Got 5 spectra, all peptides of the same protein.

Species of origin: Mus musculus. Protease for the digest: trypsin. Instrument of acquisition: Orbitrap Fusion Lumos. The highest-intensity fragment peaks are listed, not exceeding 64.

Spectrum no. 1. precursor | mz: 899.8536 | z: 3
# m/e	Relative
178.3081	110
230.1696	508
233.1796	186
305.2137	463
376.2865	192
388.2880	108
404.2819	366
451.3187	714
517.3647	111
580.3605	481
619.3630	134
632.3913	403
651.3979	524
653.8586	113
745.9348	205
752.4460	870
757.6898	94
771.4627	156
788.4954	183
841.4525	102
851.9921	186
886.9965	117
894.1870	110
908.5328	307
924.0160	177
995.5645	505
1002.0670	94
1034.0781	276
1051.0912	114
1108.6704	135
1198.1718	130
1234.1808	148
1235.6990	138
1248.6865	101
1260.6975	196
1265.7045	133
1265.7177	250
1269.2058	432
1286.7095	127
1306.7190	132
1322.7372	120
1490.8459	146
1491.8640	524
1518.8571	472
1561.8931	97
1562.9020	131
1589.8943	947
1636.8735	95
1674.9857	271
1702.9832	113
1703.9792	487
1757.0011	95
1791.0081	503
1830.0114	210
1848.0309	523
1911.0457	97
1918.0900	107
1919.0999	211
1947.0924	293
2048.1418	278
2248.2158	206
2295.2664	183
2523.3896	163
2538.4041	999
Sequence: (tmtpro)-VLDRPGPPEGPVAISGVTAEK(tmtpro) (0.99)
Explained peaks: 1589.8943 b_13 | 752.4460 y_4 | 451.3187 y_1 | 651.3979 y_3 | 995.5645 y_7 | 580.3605 y_2 | 1518.8571 b_12 | 305.2137 cleaved tag | 632.3913 b_3 | 404.2819 b_1 | 908.5328 y_6 | 2048.1418 y_18-H2O | 1674.9857 a_14 | 1265.7177 b_9 | 1830.0114 b_16-NH3 | 376.2865 a_1 | 851.9921 b_14++ | 788.4954 b_4 | 924.0160 b_16++ | 771.4627 b_4-NH3 | 1562.9020 a_13 13C | 1322.7372 b_10 | 886.9965 b_15-NH3++ | 1051.0912 b_19-NH3++ | 1702.9832 b_14 | 517.3647 b_2 | 1248.6865 b_9-NH3 | 1561.8931 a_13

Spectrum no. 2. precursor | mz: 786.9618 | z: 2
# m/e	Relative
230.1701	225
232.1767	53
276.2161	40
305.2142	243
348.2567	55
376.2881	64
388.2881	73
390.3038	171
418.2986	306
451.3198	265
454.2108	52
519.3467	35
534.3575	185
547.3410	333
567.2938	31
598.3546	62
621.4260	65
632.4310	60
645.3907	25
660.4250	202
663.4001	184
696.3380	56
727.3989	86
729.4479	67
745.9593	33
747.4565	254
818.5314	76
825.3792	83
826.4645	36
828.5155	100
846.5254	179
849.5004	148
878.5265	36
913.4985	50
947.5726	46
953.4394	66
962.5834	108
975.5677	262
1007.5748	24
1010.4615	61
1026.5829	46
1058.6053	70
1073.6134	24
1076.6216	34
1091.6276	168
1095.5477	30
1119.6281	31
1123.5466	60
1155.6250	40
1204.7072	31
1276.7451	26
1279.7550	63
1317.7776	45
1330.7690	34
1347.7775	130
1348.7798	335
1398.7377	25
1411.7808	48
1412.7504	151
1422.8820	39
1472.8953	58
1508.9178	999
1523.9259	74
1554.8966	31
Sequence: (tmtpro)-IELSVEM(ox)K(tmtpro) (0.99)
Explained peaks: 547.3410 b_2 | 418.2986 b_1 | 451.3198 y_1 | 975.5677 b_6 | 747.4565 b_4 | 305.2142 cleaved tag | 660.4250 b_3 | 534.3575 y_2-CH4SO | 663.4001 y_3-CH4SO | 846.5254 b_5 | 390.3038 a_1 | 1091.6276 y_7-CH4SO | 849.5004 y_5-CH4SO | 962.5834 y_6-CH4SO | 828.5155 b_5-H2O | 727.3989 y_3 | 818.5314 a_5 | 1058.6053 b_7-CH4SO | 729.4479 b_4-H2O | 598.3546 y_2 | 632.4310 a_3 | 913.4985 y_5 | 947.5726 a_6 | 1026.5829 y_6 | 1155.6250 y_7 | 826.4645 y_4 | 519.3467 a_2

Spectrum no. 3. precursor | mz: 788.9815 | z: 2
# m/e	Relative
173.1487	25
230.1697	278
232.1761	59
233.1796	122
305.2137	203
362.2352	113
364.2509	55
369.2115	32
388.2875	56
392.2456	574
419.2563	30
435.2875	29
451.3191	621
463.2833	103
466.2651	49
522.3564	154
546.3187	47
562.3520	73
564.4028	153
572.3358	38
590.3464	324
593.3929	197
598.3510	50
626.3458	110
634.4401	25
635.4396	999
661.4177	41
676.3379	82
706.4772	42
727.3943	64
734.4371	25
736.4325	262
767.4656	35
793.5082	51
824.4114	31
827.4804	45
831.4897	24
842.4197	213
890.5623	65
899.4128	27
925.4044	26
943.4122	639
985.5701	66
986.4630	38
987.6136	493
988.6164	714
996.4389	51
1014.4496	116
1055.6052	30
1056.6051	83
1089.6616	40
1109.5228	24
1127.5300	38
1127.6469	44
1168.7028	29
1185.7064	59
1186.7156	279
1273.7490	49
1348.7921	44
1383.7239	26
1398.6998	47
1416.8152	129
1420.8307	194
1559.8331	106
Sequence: (tmtpro)-SPTPPSIAAK(tmtpro) (0.99)
Explained peaks: 451.3191 y_1 | 392.2456 b_1 | 987.6136 y_7 | 590.3464 b_3 | 305.2137 cleaved tag | 593.3929 y_3 | 522.3564 y_2 | 562.3520 a_3 | 890.5623 y_6 | 1185.7064 y_9 | 364.2509 a_1 | 793.5082 y_5 | 466.2651 internal PPSIA | 706.4772 y_4 | 572.3358 b_3-H2O | 369.2115 internal PSIA | 1055.6052 b_8

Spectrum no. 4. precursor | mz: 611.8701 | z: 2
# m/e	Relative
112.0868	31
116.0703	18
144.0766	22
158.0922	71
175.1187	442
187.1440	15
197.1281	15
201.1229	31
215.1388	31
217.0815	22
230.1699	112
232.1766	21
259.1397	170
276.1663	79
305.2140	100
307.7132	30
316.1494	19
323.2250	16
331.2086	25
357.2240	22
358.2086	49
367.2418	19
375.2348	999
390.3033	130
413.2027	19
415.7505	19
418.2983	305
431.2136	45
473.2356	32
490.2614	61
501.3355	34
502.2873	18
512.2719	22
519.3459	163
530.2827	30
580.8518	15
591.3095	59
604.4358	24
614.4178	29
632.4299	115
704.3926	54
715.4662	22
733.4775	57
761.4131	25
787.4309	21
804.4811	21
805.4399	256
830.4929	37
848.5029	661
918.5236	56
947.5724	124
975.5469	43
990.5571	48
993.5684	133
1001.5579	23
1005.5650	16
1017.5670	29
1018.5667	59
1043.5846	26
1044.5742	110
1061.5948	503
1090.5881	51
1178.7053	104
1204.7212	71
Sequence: (tmtpro)-ITLTDVTR (0.99)
Explained peaks: 375.2348 y_3 | 848.5029 b_5 | 175.1187 y_1 | 418.2983 b_1 | 805.4399 y_7 | 259.1397 y_2-NH3 | 519.3459 b_2 | 390.3033 a_1 | 947.5724 b_6 | 632.4299 b_3 | 305.2140 cleaved tag | 276.1663 y_2 | 158.0922 y_1-NH3 | 490.2614 y_4 | 591.3095 y_5 | 733.4775 b_4 | 704.3926 y_6 | 358.2086 y_3-NH3 | 431.2136 internal TLTD | 830.4929 b_5-H2O | 501.3355 b_2-H2O | 473.2356 y_4-NH3 | 112.0868 imm R-NH3 | 215.1388 internal TL | 201.1229 internal VT | 614.4178 b_3-H2O | 604.4358 a_3 | 217.0815 internal TD | 357.2240 y_3-H2O | 715.4662 b_4-H2O | 787.4309 y_7-H2O | 316.1494 internal TDV | 187.1440 internal TL-CO | 197.1281 internal TL-H2O

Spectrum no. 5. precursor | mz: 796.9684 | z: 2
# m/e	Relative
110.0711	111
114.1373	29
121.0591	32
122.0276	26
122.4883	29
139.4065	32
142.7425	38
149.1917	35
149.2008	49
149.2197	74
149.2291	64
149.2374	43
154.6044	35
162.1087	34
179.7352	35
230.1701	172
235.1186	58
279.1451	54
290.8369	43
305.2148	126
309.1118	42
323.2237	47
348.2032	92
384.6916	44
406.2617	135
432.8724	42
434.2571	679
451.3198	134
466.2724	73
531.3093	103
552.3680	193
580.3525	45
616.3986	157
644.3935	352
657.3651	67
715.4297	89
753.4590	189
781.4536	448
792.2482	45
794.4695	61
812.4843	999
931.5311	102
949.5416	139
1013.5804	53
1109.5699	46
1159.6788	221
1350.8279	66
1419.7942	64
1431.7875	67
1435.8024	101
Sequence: (tmtpro)-EPIHPYTK(tmtpro) (0.99)
Explained peaks: 812.4843 y_4 | 434.2571 b_1 | 781.4536 b_4 | 644.3935 b_3 | 1159.6788 y_7 | 552.3680 y_2 | 753.4590 a_4 | 616.3986 a_3 | 949.5416 y_5 | 406.2617 a_1 | 451.3198 y_1 | 305.2148 cleaved tag | 110.0711 imm H | 531.3093 b_2 | 931.5311 y_5-H2O | 348.2032 internal PIH | 715.4297 y_3 | 466.2724 y_5-H2O++ | 794.4695 y_4-H2O | 235.1186 internal HP

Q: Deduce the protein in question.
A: Titin (Ttn, A2ASS6).